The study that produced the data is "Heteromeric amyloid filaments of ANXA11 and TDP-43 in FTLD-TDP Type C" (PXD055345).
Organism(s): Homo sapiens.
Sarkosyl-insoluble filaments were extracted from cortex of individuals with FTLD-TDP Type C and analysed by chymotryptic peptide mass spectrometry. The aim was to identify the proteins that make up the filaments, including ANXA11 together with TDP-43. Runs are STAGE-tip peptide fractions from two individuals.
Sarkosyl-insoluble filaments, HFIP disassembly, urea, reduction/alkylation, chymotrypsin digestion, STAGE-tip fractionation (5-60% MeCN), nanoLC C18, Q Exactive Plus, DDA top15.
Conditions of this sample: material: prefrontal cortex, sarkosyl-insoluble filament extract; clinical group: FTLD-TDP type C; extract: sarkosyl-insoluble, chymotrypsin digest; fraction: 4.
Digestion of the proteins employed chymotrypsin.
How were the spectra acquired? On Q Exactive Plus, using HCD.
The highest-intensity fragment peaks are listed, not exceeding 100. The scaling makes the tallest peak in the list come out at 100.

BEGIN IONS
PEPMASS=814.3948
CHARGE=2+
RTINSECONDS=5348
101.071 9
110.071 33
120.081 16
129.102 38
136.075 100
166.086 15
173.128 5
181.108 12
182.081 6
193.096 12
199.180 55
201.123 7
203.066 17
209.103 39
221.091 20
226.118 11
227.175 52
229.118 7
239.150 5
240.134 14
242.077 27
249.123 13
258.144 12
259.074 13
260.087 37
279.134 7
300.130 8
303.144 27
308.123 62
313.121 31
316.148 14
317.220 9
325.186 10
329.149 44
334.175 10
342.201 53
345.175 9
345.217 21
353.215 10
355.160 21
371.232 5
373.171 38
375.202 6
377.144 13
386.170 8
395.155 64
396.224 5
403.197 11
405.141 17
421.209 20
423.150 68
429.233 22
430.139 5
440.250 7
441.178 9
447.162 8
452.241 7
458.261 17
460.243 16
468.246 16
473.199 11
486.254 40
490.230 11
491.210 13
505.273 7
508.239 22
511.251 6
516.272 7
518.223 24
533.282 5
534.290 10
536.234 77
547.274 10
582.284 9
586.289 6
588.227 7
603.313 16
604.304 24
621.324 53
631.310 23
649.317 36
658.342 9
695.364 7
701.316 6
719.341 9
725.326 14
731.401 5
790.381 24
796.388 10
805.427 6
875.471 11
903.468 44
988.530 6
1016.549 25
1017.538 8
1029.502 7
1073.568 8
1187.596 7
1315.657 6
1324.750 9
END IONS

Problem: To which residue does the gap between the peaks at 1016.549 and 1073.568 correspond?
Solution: The residue matching the gap of 57.019 is glycine (G), residue mass 57.021.

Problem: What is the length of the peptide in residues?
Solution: 15 residues long.

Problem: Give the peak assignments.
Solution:
166.086  y1 +F
313.121  y2 +M(ox)
441.178  y3 +Q
725.326  y6 +LGN
209.103  b2 +HA
533.282  b5 +PQV
719.341  b7 +AD
790.381  b8 +A
903.468  b9 +I
452.241  b9(2+)
1016.549  b10 +L
1073.568  b11 +G
1315.657  b13 +NQ
658.342  b13(2+)
249.123  y2-64
181.108  a2
875.471  a9
101.071  imm Q
110.071  imm H
120.081  imm F

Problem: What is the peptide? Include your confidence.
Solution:
#1 HAPQVADAILGNQM(ox)F (99%)

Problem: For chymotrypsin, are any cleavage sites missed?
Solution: It contains 1, located after L10.

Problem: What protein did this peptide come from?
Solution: Clathrin heavy chain 1 (CLTC, Q00610), residues 591 to 605.

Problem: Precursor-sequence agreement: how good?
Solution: The deviation from the calculated m/z of 814.3985 is -4.5 ppm.